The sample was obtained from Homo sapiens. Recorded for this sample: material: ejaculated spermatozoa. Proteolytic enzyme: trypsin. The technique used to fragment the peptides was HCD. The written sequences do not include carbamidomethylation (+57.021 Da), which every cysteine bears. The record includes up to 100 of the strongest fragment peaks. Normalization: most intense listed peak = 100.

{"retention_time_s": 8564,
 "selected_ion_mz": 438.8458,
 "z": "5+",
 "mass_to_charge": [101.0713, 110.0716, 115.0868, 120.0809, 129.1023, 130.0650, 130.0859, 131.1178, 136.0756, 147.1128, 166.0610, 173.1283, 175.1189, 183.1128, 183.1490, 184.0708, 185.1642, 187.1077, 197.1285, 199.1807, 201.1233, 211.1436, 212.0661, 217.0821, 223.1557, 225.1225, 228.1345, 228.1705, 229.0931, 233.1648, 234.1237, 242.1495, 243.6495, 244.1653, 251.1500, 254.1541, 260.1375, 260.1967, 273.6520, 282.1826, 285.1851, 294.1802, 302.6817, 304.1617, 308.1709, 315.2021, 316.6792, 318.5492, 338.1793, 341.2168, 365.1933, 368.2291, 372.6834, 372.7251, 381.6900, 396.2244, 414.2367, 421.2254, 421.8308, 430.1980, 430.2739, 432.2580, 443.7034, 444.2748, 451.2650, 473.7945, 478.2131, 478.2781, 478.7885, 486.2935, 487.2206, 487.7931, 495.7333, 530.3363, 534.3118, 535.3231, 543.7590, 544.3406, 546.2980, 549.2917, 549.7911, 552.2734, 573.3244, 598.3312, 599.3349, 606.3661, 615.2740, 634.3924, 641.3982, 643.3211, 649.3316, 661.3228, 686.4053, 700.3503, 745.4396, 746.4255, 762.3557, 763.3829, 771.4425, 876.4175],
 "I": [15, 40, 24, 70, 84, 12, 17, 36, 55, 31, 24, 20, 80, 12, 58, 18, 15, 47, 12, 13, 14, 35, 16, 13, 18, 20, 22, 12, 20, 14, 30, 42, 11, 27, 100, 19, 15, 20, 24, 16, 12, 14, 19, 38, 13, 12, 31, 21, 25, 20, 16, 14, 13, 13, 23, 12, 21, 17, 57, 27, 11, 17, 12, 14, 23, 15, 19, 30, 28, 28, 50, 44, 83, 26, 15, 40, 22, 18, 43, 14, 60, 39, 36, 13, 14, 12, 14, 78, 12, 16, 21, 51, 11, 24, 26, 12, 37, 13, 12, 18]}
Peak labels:
b2 251.1500
y8++ 495.7333
y1 175.1189
y5 661.3228
y8-NH3++ 487.2206
b10++ 487.7931
y4 546.2980
imm. H 110.0716
b11-H2O++ 535.3231
y9++ 552.2734
y2 304.1617
b5 478.2781
b10-H2O++ 478.7885
y7-NH3++ 430.1980
y4++ 273.6520
y6++ 381.6900
GGL internal 228.1345
y9-NH3++ 543.7590
LLN internal 341.2168
y7 876.4175
a2 223.1557
b11++ 544.3406
y3 432.2580
b4 365.1933
PLA internal 282.1826
y5-H2O 643.3211
b9++ 444.2748
b3 308.1709
y6-H2O++ 372.6834
b6 606.3661
b7-NH3 686.4053
Possible peptides:
- LHGGLKPLASLLNNTDNKER 99%
Precursor error: +0.4 ppm; Explained intensity: 37%; Backbone bonds with an ion: 16 of 19; Neutral mass: 2189.193 Da